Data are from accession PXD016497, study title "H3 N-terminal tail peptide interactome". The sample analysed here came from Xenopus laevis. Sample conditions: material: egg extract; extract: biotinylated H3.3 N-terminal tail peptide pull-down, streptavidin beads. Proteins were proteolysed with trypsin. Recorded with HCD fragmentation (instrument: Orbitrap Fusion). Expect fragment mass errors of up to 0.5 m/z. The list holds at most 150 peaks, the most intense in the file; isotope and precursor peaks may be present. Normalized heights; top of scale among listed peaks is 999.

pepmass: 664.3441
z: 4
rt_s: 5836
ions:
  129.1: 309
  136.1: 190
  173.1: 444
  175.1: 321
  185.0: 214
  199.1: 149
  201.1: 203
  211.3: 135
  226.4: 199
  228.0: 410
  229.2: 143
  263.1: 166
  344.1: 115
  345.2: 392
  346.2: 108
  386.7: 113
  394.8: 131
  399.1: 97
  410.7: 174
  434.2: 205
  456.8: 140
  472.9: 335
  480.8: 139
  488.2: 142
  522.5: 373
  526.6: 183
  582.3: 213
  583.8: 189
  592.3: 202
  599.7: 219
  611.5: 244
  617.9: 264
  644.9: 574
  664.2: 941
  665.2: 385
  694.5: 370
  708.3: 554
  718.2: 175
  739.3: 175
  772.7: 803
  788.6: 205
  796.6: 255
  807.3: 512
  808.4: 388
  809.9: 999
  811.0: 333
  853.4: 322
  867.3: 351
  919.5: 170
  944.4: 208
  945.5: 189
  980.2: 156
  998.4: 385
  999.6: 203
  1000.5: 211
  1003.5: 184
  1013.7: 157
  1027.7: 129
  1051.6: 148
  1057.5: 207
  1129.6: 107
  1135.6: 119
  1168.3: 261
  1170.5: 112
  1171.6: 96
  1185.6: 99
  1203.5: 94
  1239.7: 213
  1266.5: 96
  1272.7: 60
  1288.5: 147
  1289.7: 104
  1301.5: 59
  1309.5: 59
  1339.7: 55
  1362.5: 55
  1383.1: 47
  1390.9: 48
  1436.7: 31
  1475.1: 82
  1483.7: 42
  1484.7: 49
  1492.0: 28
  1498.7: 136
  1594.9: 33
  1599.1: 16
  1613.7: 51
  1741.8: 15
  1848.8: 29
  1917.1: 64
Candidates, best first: {"VQAERPDAMLGVVCGALHVADVTFR": 0.99}
Mods: none | Formula: C115H188N34O34S2 | Calculated monoisotopic mass: 2653.3469 Da | Matched intensity: 37% | Backbone bonds with an ion: 13 of 24 | Protein's organism: Xenopus laevis | Order taken from the database: V1-Q2, A3-D7, G11-V12, G15-A16, A20-F24
Labelled peaks: 175.1 y1, 708.3 y6, 807.3 y7, 944.4 y8, 472.9 y8^2, 1057.5 y9, 1185.6 y11, 1288.5 y12, 644.9 y12^2, 694.5 y13^2, 772.7 y15^2, 809.9 y23^3, 228.0 b2, 399.1 b7^2, 867.3 b8, 434.2 b8^2, 998.4 b9, 1000.5 b20-H2O^2, 999.6 b9+i, 1289.7 y12+i